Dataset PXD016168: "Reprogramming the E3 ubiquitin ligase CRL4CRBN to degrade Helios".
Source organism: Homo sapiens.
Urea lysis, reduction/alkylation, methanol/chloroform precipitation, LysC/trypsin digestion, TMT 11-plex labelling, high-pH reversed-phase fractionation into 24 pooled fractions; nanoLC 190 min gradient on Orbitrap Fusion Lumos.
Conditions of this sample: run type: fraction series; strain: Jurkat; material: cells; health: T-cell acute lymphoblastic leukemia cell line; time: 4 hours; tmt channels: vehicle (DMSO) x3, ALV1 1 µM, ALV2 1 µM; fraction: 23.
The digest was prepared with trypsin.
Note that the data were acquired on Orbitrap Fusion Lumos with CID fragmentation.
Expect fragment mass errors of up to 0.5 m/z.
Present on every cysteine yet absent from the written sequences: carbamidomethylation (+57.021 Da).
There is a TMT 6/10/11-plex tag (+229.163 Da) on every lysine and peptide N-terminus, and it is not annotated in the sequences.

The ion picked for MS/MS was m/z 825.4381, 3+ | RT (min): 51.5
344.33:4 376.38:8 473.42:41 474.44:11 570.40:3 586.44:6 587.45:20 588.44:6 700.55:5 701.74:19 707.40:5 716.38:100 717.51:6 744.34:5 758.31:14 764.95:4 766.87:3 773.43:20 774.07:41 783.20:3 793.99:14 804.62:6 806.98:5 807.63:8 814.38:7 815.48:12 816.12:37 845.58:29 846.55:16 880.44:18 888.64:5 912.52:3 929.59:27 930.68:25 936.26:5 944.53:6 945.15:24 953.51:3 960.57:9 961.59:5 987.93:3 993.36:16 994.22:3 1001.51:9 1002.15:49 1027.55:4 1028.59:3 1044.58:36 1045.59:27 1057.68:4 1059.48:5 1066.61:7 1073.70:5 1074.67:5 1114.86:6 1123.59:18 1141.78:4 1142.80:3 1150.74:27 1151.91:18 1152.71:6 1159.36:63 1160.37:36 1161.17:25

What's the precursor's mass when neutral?
2473.292 Da, where the mass equals 3 times (m/z − 1.00728).

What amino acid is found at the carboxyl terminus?
The residue is lysine (K).

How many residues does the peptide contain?
It has 15 residues.

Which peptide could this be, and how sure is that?
1. NENLNDDKLDEENPK, probability 99%

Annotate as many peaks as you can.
[(376.38, "y1 +K"), (473.42, "y2 +P"), (845.58, "y5 +EEN"), (960.57, "y6 +D"), (1073.70, "y7 +L"), (773.43, "y9²⁺ +DK"), (344.33, "b1 +N"), (700.55, "b4 +ENL"), (814.38, "b5 +N"), (929.59, "b6 +D"), (1044.58, "b7 +D"), (701.74, "b8²⁺ +K"), (758.31, "b9²⁺ +L"), (815.48, "b10²⁺ +D"), (880.44, "b11²⁺ +E"), (912.52, "b6-NH3"), (1027.55, "b7-NH3"), (587.45, "y3 or b3"), (716.38, "y4 or y8²⁺"), (1001.51, "b13²⁺ or y13²⁺"), (474.44, "y2 13C"), (846.55, "y5 13C"), (961.59, "y6 13C"), (1028.59, "b7-NH3 13C"), (1045.59, "b7 13C")]

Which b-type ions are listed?
b1, b4, b5, b6, b7, b8, b9, b10 and b11.

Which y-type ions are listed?
y1, y2, y5, y6, y7 and y9.